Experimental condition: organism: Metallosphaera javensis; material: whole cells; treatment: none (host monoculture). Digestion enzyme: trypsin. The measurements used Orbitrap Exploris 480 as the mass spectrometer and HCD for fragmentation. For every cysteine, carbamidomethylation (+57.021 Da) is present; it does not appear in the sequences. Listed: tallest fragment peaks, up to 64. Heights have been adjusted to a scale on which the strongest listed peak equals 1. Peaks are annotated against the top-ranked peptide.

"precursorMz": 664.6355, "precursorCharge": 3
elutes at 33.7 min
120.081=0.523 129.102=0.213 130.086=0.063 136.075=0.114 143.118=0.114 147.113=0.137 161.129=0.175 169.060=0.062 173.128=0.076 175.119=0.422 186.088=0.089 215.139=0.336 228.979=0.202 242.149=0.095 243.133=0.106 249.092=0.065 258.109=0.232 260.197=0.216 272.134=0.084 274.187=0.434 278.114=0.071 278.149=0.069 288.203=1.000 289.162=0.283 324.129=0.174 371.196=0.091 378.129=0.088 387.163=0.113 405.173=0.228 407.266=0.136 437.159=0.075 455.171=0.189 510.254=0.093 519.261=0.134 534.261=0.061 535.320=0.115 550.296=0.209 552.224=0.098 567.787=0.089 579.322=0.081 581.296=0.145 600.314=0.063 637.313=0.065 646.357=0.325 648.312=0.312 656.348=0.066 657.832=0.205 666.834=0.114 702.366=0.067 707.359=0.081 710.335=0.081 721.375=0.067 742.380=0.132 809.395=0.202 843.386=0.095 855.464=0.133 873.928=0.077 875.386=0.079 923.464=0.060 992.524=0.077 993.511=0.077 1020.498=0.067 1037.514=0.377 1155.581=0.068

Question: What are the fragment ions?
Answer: 175.12 [y1 +R] | 274.19 [y2 +V] | 600.31 [y5 +NPD] | 742.38 [y7 +AA] | 855.46 [y8 +L] | 992.52 [y9 +H] | 1155.58 [y10 +Y] | 875.39 [y15++] | 243.13 [b2 +LE] | 215.14 [a2] | 136.08 [Y immonium]

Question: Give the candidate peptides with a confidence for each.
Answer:
1) LESCDTMYHLAANPDVR, 99%

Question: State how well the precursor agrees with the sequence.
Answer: Expected m/z 664.6365; deviation -1.5 ppm.

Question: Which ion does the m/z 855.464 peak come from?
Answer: The peak at m/z 855.464 is assigned to y8, which represents the last 8 residues (LAANPDVR), charge 1+.

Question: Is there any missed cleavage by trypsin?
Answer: The peptide contains none.